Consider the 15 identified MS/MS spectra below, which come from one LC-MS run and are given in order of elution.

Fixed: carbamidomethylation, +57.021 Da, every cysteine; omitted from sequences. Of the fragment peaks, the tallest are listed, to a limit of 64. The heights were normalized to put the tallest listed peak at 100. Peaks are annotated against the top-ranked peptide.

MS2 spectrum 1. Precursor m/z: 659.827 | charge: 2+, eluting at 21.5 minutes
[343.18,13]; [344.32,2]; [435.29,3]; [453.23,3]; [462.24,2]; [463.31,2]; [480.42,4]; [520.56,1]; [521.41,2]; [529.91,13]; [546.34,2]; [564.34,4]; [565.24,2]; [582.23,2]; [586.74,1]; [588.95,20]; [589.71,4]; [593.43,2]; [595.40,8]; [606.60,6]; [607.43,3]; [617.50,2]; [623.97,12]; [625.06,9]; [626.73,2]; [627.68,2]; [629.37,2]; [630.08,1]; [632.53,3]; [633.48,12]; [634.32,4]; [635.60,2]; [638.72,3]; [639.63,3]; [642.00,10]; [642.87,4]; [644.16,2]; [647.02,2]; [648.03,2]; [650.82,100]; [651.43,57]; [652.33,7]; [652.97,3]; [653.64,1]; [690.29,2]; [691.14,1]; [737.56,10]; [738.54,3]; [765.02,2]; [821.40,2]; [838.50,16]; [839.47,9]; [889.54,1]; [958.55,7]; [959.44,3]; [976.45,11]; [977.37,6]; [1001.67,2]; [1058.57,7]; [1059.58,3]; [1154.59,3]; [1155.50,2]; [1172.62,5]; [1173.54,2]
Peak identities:
- parent-H2O++, 650.82
- y8, 838.50
- y10++, 529.91
- y3, 343.18
- y6-NH3, 633.48
- b9, 976.45
- y7, 737.56
- y11++, 595.40
- b9-H2O, 958.55
- y10, 1058.57
- b9 13C, 977.37
- b5-H2O, 564.34
- y4, 480.42
- y6-NH3 13C, 634.32
- y7 13C, 738.54
- y10 13C, 1059.58
- b9-H2O 13C, 959.44
- y6-H2O, 632.53
- a4, 453.23
- b11-H2O, 1154.59
- y9, 1001.67
- b11-H2O 13C, 1155.50
- b5-H2O 13C, 565.24
Possible peptides:
1) EMGYTSGLHPVK - 99%
Protein match: Carbamoyl phosphate synthase large chain (carB, A0ABT5UR16)
Species: Eubacterium limosum

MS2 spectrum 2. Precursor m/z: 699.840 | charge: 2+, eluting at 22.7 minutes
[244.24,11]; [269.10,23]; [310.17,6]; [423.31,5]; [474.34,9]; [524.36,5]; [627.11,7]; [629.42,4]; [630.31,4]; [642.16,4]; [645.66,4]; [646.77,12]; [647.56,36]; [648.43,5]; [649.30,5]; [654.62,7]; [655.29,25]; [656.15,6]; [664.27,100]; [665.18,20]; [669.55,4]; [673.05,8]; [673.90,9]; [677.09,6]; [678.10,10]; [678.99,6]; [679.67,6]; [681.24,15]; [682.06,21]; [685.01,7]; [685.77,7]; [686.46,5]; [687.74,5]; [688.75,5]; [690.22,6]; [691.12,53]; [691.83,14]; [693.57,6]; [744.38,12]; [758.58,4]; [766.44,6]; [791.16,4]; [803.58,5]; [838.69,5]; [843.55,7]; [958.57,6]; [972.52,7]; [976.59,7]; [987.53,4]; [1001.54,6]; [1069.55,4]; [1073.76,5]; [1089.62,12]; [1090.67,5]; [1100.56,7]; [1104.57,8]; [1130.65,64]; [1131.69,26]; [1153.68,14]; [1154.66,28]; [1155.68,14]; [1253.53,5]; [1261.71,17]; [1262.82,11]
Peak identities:
- y10, 1130.65
- parent-H2O++, 691.12
- y10 13C, 1131.69
- b6, 655.29
- b2, 269.10
- y11, 1261.71
- b10, 1089.62
- y6, 744.38
- y11 13C, 1262.82
- y7, 843.55
- y8, 972.52
- b9, 976.59
- b9-H2O, 958.57
- b6 13C, 656.15
- y2, 310.17
- y4, 524.36
- b10 13C, 1090.67
- y3, 423.31
Possible peptides:
1) HMGTEVGYTIYK - 99%

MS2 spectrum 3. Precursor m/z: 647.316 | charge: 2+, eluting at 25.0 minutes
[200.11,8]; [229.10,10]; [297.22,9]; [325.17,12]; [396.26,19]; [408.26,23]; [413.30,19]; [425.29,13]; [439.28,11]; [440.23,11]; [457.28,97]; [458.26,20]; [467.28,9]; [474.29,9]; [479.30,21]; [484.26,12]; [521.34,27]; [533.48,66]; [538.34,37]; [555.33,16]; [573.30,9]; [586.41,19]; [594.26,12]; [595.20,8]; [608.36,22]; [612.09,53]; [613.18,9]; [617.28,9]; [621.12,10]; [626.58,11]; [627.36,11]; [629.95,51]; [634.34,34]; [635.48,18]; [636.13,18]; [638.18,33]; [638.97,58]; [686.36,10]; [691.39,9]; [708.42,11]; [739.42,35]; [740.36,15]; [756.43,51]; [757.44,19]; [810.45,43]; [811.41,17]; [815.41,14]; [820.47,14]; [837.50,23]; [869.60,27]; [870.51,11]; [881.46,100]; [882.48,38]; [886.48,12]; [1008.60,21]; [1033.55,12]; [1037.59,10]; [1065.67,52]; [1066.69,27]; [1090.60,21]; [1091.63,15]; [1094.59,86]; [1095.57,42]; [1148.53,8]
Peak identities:
- y8, 881.46
- y11, 1094.59
- y12++, 612.09
- y7, 810.45
- y11 13C, 1095.57
- y8 13C, 882.48
- b7-NH3, 538.34
- y6, 739.42
- parent-H2O++, 638.18
- y3, 408.26
- y5, 608.36
- y4, 479.30
- b5-NH3, 396.26
- b5, 413.30
- y7 13C, 811.41
- b7, 555.33
- y6 13C, 740.36
- b9, 815.41
- b11, 1033.55
- b10, 886.48
- b6, 484.26
- a3, 229.10
- b8, 686.36
- y10, 1037.59
- b6-NH3, 467.28
- b4-NH3, 297.22
- b2, 200.11
Possible peptides:
1) AQGGVAAMEAFNK - 99%
Protein match: Phosphoserine aminotransferase (serC, A0AAC9W1M2)
Species: Eubacterium limosum

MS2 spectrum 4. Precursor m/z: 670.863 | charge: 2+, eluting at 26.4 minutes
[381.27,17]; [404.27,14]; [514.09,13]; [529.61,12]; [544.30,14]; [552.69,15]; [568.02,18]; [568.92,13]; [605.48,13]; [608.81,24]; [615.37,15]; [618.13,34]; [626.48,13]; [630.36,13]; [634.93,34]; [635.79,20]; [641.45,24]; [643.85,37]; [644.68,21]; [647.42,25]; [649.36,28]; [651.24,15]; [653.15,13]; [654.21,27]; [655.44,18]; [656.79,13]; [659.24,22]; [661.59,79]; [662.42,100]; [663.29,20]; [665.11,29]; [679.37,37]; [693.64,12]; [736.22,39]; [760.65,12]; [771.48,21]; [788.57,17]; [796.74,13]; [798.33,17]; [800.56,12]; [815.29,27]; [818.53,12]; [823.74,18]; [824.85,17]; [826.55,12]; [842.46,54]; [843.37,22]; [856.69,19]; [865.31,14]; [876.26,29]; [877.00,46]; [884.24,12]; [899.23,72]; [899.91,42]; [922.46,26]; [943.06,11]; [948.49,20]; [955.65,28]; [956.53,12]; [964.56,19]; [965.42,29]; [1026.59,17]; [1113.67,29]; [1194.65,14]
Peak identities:
- parent-H2O++, 661.59
- y7, 842.46
- y10, 1113.67
- y8, 955.65
- y7 13C, 843.37
- y6, 771.48
- y9, 1026.59
- y3, 381.27
- b11, 1194.65
- y4, 544.30
- y9++, 514.09
- y8 13C, 956.53
Possible peptides:
1) LNSAIAQVYYAK - 99%

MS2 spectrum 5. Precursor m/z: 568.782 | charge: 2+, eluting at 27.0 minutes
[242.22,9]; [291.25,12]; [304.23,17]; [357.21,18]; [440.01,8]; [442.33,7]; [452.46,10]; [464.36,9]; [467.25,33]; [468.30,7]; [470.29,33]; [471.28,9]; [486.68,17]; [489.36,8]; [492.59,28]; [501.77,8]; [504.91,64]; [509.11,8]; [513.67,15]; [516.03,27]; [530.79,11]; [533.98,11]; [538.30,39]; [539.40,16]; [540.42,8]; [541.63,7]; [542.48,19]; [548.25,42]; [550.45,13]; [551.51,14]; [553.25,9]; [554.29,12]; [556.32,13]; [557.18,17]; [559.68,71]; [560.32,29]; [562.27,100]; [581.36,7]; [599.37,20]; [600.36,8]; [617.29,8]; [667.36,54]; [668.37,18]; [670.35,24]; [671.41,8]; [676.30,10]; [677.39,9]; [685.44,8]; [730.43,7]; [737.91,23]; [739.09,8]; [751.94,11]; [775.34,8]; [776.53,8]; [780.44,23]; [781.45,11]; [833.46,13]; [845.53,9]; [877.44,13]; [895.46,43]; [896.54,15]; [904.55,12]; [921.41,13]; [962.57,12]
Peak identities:
- parent-H2O++, 559.68
- y8++, 504.91
- y5, 667.36
- y7, 895.46
- y4, 538.30
- b5, 470.29
- y3, 467.25
- b7, 670.35
- y6, 780.44
- b6, 599.37
- b4, 357.21
- y5 13C, 668.37
- y2, 304.23
- y4 13C, 539.40
- y7 13C, 896.54
- b8, 833.46
- y7-H2O, 877.44
- b9, 962.57
- y6 13C, 781.45
- b5 13C, 471.28
- b3, 242.22
- b7 13C, 671.41
- b6 13C, 600.36
- y3 13C, 468.30
- a5, 442.33
- b6-H2O, 581.36
Possible peptides:
1) GAIDLEAYER - 99%
Protein match: Ribonuclease R (rnr, A0AAC9W415)
Species: Eubacterium limosum

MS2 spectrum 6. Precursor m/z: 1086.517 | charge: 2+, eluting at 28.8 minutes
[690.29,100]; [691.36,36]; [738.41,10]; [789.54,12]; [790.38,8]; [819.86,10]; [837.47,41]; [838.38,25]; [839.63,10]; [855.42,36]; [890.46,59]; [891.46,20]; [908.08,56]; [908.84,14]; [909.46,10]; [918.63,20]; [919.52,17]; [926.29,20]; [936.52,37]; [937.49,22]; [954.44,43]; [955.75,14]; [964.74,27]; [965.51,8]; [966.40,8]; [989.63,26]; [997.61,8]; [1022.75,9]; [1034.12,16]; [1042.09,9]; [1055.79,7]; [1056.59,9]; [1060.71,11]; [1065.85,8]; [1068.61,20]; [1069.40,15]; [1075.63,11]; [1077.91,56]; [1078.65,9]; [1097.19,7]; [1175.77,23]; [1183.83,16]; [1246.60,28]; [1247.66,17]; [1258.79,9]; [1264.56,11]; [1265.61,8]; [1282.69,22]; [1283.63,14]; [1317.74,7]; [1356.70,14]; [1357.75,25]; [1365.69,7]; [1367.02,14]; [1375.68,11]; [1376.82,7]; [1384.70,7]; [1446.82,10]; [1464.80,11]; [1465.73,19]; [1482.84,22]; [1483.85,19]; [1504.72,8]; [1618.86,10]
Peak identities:
- y6, 690.29
- y8, 890.46
- parent-H2O++, 1077.91
- y17++, 908.08
- y6 13C, 691.36
- y12, 1246.60
- y18++, 964.74
- y9, 989.63
- y13-H2O, 1357.75
- y11, 1175.77
- b14, 1482.84
- b12, 1282.69
- b8, 926.29
- y8 13C, 891.46
- b14-NH3, 1465.73
- b14 13C, 1483.85
- y12 13C, 1247.66
- b12 13C, 1283.63
- y7, 789.54
- y13, 1375.68
- b12-H2O, 1264.56
- b14-H2O, 1464.80
- y15, 1618.86
- b8-NH3, 909.46
- b9, 997.61
- y14, 1504.72
- y13 13C, 1376.82
- b13-H2O, 1365.69
Possible peptides:
1) EDLPVNEEAGEVTVGQAMQR - 99%
Protein match: Selenium-dependent xanthine dehydrogenase (B2M23_18880, A0AAC9QWP9)
Species: Eubacterium limosum

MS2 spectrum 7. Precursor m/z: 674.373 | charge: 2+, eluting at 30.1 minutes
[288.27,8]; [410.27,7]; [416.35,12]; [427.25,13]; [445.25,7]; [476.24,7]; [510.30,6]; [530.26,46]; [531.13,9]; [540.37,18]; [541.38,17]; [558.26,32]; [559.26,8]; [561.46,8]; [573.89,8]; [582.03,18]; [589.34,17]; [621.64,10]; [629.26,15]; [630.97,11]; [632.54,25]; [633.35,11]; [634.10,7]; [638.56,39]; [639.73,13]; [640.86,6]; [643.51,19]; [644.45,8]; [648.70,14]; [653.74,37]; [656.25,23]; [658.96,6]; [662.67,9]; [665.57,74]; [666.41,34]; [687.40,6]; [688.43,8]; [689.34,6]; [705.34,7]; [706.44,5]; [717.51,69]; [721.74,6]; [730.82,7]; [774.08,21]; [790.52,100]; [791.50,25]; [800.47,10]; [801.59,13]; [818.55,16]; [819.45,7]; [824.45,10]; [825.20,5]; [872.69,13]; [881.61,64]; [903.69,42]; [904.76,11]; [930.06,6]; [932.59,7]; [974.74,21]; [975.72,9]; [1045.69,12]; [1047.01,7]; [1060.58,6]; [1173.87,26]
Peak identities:
- y6, 790.52
- parent-H2O++, 665.57
- y4, 530.26
- y7, 903.69
- b6, 558.26
- b11, 1173.87
- y6 13C, 791.50
- y8, 974.74
- y5, 643.51
- b6-H2O, 540.37
- b8, 818.55
- b5-H2O, 427.25
- b8-NH3, 801.59
- y9, 1045.69
- y3, 416.35
- y11++, 630.97
- y7 13C, 904.76
- b8-H2O, 800.47
- y4 13C, 531.13
- y8 13C, 975.72
- b7-NH3, 688.43
- y10++, 573.89
- y2, 288.27
- y5 13C, 644.45
- b6 13C, 559.26
- b7, 705.34
- b8 13C, 819.45
- b9, 932.59
- b5, 445.25
- b7-H2O, 687.40
- b10, 1060.58
Possible peptides:
1) SNTAAIFINQLR - 99%
Protein match: Protein RecA (recA, A0ABT5UK38)
Species: Eubacterium limosum

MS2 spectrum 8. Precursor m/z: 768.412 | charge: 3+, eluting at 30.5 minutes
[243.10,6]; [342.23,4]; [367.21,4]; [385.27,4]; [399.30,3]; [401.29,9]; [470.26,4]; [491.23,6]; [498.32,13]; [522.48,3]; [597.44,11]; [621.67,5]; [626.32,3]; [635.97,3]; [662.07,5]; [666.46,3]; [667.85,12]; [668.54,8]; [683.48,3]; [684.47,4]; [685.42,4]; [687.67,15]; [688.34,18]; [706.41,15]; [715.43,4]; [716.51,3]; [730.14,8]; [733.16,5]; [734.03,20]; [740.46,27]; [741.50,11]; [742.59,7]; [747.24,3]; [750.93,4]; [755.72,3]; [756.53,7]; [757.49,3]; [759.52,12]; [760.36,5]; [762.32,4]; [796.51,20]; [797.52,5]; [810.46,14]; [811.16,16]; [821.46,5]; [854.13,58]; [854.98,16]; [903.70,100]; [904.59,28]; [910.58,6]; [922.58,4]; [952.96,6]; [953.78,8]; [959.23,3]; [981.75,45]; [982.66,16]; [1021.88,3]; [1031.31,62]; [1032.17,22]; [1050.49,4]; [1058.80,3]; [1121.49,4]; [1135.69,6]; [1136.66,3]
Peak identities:
- y17++, 903.70
- y20++, 1031.31
- y16++, 854.13
- y19++, 981.75
- y20+++, 687.67
- y15++, 810.46
- b5, 498.32
- b6, 597.44
- b2, 243.10
- y18++, 952.96
- b3, 342.23
- b7, 684.47
- y3, 385.27
- y3-H2O, 367.21
- y4, 522.48
- b7-H2O, 666.46
- b4, 399.30
Possible peptides:
1) IEVGVVSSPVAASDDIEIHPIR - 90%

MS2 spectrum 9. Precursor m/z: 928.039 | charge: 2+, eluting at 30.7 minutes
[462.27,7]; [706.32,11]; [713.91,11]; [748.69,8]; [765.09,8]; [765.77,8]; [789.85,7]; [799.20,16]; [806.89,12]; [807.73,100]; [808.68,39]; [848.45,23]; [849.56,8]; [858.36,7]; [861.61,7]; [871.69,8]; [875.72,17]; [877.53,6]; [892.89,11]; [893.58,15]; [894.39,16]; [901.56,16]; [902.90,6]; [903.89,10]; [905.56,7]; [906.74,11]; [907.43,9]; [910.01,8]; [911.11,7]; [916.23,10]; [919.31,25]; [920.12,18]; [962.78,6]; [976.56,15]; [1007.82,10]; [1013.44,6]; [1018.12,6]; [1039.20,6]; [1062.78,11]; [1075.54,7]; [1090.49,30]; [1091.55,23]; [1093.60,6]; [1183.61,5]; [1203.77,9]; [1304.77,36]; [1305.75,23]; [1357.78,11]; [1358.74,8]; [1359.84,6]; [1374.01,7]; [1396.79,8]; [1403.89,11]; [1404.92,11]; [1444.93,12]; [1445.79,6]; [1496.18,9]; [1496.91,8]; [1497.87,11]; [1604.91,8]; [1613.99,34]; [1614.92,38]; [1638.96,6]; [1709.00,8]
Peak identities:
- y15++, 807.73
- y15 13C, 1614.92
- y12, 1304.77
- y15, 1613.99
- y10, 1090.49
- parent-H2O++, 919.31
- y10 13C, 1091.55
- y8, 848.45
- y12 13C, 1305.75
- y9, 976.56
- y13 13C, 1404.92
- y13, 1403.89
- y11, 1203.77
- y8 13C, 849.56
- y16++, 871.69
- b16, 1709.00
- a14, 1496.91
- b8-H2O, 861.61
- y4, 462.27
Possible peptides:
1) IKPIVTLNQGSLEMLAK - 99%

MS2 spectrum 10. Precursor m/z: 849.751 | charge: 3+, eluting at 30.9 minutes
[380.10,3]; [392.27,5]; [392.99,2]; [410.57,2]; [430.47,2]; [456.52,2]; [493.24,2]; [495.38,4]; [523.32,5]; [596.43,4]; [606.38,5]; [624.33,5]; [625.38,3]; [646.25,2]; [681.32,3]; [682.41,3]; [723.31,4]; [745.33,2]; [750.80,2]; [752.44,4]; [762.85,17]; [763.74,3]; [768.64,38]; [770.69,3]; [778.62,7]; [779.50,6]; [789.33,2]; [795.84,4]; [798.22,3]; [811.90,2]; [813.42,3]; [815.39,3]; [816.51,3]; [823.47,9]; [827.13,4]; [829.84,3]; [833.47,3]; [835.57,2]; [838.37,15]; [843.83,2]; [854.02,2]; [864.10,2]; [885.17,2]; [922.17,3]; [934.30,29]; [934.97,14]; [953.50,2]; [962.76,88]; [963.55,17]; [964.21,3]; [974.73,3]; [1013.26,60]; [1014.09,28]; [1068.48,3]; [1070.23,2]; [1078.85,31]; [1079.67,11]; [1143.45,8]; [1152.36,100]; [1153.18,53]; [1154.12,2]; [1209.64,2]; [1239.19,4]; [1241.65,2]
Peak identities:
- y22++, 1152.36
- y19++, 962.76
- y20++, 1013.26
- y22+++, 768.64
- y21++, 1078.85
- y18++, 934.30
- y22-H2O+++ or y22-NH3+++, 762.85
- y22-H2O++ or y22-NH3++, 1143.45
- b3, 392.27
- b5, 624.33
- b4, 523.32
- b5-H2O, 606.38
- b6, 681.32
Possible peptides:
1) MIFMTGPLTGTAASCSGRYEVVAK - 90%

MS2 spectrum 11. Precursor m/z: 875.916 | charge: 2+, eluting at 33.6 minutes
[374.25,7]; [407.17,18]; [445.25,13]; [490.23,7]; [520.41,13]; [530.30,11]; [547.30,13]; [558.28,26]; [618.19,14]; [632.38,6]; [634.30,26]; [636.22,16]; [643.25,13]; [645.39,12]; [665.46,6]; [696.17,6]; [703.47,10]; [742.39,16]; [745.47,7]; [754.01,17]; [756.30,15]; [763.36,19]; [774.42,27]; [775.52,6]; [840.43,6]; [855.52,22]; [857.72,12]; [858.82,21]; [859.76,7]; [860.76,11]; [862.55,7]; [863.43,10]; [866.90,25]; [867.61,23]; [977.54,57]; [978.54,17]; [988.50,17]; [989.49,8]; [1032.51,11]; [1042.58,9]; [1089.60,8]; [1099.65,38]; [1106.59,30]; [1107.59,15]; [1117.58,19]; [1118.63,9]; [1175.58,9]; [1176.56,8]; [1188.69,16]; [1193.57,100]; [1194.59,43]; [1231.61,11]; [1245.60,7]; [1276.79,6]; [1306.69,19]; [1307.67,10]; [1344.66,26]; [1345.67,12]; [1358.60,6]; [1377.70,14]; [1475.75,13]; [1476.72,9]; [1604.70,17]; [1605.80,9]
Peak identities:
- y10, 1193.57
- y8, 977.54
- y10 13C, 1194.59
- b10-H2O, 1099.65
- y9, 1106.59
- b7, 774.42
- b5, 558.28
- b12, 1344.66
- y5, 634.30
- parent-H2O++, 866.90
- b8-H2O, 855.52
- y11, 1306.69
- b10, 1117.58
- y6, 763.36
- y3, 407.17
- y8 13C, 978.54
- b9, 988.50
- y13++, 754.01
- b14, 1604.70
- y9 13C, 1107.59
- b7-H2O, 756.30
- y12, 1377.70
- b4, 445.25
- b13, 1475.75
- y4, 520.41
- b12 13C, 1345.67
- b6, 645.39
- a5, 530.30
- b11, 1231.61
- y11 13C, 1307.67
- y10-H2O, 1175.58
- b14 13C, 1605.80
- b10 13C, 1118.63
- b13 13C, 1476.72
- b9 13C, 989.49
- b3, 374.25
- b7 13C, 775.52
Possible peptides:
1) MLEALSEVDENLMEK - 99%

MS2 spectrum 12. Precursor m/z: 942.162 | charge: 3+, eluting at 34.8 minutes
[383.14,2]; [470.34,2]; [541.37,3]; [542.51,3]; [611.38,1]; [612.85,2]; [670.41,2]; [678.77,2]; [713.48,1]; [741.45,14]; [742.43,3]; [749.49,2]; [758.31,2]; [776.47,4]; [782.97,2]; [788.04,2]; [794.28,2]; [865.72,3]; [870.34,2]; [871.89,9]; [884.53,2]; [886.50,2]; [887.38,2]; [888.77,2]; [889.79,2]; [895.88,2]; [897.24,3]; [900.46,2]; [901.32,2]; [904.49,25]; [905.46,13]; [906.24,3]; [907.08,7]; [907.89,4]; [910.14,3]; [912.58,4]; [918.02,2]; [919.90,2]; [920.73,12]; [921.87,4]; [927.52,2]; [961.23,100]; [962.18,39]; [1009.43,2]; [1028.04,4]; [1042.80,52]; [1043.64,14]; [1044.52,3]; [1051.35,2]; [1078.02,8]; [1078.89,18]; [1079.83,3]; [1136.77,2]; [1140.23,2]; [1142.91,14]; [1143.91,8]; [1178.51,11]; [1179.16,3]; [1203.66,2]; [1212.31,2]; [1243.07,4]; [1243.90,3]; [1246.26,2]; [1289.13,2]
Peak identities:
- y18++, 961.23
- y19++, 1042.80
- b8, 904.49
- y21++, 1142.91
- b7, 741.45
- b8 13C, 905.46
- y22++, 1178.51
- y24+++, 871.89
- y20++, 1078.02
- y17++, 912.58
- b5, 541.37
- b7 13C, 742.43
- b6, 670.41
Possible peptides:
1) VLQEAEAYPGPSLIIAYAPCINHGIK - 90%
Protein match: Pyruvate:ferredoxin oxidoreductase (nifJ, A0AAC9W427)
Species: Eubacterium limosum

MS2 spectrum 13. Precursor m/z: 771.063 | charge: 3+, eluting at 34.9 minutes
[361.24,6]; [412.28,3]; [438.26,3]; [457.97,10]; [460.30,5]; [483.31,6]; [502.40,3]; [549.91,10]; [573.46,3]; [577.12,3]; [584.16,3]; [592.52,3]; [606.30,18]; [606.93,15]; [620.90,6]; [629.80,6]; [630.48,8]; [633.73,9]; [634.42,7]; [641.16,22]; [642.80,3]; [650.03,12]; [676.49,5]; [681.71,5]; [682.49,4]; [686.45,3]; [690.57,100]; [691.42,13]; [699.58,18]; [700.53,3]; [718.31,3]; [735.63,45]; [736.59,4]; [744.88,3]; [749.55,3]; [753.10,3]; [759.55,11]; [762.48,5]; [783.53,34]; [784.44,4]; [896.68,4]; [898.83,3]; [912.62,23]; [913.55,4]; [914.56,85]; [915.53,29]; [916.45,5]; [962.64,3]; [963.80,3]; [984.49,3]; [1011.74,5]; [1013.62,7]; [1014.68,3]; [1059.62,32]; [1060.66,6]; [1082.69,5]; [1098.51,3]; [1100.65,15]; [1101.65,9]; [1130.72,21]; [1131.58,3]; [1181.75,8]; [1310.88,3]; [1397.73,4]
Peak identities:
- b13-H2O++, 690.57
- y8, 914.56
- y8 13C, 915.53
- b11++, 606.30
- b13++, 699.58
- y10, 1100.65
- b12++, 650.03
- y8++, 457.97
- b10++, 549.91
- y10 13C, 1101.65
- y9, 1013.62
- b19++, 1011.74
- b13, 1397.73
- b9, 984.49
- b10, 1098.51
- y4, 502.40
- y14++, 749.55
- y9 13C, 1014.68
Possible peptides:
1) M[+15.9949]GHPLDFAVNISVPSDILVDR - 90%
Protein match: Adenylate kinase (adk, A0AAC9QT25)
Species: Eubacterium limosum

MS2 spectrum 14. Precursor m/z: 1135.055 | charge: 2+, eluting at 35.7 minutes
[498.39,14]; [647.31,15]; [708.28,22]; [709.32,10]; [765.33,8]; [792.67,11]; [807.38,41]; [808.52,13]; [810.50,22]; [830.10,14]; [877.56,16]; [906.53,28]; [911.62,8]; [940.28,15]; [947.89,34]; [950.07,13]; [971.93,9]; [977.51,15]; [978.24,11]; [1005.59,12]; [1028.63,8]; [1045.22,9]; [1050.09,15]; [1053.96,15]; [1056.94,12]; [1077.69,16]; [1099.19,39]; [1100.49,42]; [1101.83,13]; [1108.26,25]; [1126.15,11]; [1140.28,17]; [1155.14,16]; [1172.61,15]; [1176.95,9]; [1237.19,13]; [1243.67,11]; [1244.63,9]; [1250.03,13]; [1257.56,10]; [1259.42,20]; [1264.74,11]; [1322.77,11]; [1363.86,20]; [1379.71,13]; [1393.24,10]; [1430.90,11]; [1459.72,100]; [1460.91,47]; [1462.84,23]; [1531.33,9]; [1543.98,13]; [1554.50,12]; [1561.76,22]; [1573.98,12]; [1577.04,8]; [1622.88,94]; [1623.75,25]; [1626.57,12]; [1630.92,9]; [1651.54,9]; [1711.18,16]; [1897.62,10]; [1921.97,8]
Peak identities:
- y13, 1459.72
- y14, 1622.88
- y13 13C, 1460.91
- y7, 807.38
- y8, 906.53
- y14 13C, 1623.75
- b13, 1462.84
- y6, 708.28
- b14, 1561.76
- b7, 810.50
- b12, 1363.86
- y18++, 1050.09
- b6, 647.31
- y7 13C, 808.52
- b14-H2O, 1543.98
- y9, 1005.59
- parent-H2O++, 1126.15
- b11, 1264.74
- y6 13C, 709.32
Possible peptides:
1) VAFTDIYPEDLVVVNTEGCK - 90%
Protein match: Aldolase (B2M23_01215, A0AAC9QRK9)
Species: Eubacterium limosum

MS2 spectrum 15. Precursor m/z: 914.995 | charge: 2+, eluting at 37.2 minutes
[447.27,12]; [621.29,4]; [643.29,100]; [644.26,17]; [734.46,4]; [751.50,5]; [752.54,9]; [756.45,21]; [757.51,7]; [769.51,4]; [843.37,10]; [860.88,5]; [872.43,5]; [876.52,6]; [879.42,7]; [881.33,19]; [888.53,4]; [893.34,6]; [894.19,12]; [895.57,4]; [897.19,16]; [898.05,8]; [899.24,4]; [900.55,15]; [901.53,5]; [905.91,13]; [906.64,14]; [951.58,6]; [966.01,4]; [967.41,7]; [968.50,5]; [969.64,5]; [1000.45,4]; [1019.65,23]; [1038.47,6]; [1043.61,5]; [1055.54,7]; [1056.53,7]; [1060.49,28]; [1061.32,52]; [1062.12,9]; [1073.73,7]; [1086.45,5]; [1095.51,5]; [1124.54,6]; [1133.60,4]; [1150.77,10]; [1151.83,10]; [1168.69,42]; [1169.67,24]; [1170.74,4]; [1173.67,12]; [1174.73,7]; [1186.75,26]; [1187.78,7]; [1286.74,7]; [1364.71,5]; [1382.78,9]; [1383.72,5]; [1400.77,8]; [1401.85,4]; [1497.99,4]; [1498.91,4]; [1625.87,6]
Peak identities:
- y6, 643.29
- b11-H2O, 1168.69
- y10, 1060.49
- b11, 1186.75
- y7, 756.45
- y6 13C, 644.26
- y9, 900.55
- parent-H2O++, 905.91
- y4, 447.27
- y11, 1173.67
- y8, 843.37
- b7-NH3, 752.54
- b13, 1382.78
- y13, 1400.77
- b10, 1073.73
- b10-NH3, 1056.53
- b10-H2O, 1055.54
- b11 13C, 1187.78
- y12, 1286.74
- y11 13C, 1174.73
- b15, 1625.87
- b9-NH3, 969.64
- b13-H2O, 1364.71
- y10-NH3, 1043.61
- b7-H2O, 751.50
- b7, 769.51
- y13 13C, 1401.85
Possible peptides:
1) TTILNLLCGSLPVDQGK - 99%

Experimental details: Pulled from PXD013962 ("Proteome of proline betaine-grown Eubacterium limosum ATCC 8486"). Material from Eubacterium limosum was analysed. The study asks which enzymes let the human gut acetogen Eubacterium limosum demethylate proline betaine to N-methyl proline. Cells grown on defined medium with proline betaine were profiled by proteomics, and the proteomes were compared with lactate-grown cells to find the proline betaine:tetrahydrofolate methyltransferase system. Conditions of this sample: strain: ATCC 8486; material: cells; medium: defined medium with 50 mM proline betaine; treatment: growth substrate proline betaine. Proteolytic enzyme: trypsin. Mass spectrometer: Orbitrap Fusion. Low-resolution MS/MS; allow 0.5 m/z on fragment masses.